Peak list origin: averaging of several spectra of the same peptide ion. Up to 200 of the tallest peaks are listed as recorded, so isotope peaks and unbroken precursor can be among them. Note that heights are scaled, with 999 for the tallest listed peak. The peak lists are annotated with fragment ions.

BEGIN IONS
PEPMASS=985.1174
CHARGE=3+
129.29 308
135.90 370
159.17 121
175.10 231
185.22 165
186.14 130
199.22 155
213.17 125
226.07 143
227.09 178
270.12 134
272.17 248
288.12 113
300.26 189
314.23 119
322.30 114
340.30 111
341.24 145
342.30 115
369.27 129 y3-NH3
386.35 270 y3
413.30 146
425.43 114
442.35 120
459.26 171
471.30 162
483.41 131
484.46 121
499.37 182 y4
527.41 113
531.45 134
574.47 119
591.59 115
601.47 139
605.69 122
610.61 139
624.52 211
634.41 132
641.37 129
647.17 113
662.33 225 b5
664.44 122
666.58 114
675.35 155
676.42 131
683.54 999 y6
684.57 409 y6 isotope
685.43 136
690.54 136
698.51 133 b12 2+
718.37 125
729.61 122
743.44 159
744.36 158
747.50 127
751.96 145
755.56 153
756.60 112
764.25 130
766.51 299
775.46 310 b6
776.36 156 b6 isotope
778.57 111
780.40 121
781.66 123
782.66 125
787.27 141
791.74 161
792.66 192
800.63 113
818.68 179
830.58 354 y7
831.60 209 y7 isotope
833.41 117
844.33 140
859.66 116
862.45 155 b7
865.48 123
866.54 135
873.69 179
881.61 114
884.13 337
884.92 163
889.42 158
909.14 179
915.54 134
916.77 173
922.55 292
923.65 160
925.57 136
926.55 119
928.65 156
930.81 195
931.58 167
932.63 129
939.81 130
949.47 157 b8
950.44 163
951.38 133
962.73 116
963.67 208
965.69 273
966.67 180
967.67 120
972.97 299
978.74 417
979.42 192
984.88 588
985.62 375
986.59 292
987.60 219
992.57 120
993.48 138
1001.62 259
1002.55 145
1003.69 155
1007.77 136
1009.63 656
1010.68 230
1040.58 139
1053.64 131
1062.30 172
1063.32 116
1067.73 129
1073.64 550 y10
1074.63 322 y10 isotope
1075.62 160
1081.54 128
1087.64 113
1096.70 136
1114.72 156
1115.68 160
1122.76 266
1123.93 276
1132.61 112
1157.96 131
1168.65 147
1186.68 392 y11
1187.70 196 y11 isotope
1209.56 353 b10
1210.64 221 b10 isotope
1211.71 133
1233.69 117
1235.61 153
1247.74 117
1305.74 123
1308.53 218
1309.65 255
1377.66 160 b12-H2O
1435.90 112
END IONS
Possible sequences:
* MDDHYISSMEVSGSN[Deamidated]LLSGVM[Oxidation]PSINPR (prob. 98%)
Elemental formula: C123H197N33O45S3

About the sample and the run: Organism: Zea mays. The method of fragmentation was HCD. MS2 resolution: low (0.5 m/z tolerance).